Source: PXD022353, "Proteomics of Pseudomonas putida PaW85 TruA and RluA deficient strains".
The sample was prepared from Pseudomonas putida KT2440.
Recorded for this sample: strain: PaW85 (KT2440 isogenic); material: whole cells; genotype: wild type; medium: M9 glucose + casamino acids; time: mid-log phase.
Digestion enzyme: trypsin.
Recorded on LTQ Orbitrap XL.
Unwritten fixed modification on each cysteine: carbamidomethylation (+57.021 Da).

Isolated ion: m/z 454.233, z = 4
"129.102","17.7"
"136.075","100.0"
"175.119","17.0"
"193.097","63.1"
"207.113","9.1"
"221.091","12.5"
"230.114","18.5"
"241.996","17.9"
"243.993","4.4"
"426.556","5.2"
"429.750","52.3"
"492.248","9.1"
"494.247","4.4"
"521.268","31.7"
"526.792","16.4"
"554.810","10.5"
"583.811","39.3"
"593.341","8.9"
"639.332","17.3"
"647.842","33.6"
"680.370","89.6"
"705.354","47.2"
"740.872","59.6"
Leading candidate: LGYADQNGHPYRPIGR (90%)
Chemical formula: C80H120N26O23 | From protein: Membrane-bound lytic murein transglycosylase A (PP_4971, Q88D56) | Protein positions: 227-242
Ions assigned: 136.075 [imm(Y)] | 193.097 [int. GY-CO] | 740.872 [y(13)²⁺] | 429.750 [y(7)²⁺] | 705.354 [y(12)²⁺] | 583.811 [y(10)²⁺] | 647.842 [y(11)²⁺] | 639.332 [y(11)-NH3²⁺] | 175.119 [y(1)] | 526.792 [y(9)²⁺] | 221.091 [int. GY] | 494.247 [y(13)³⁺]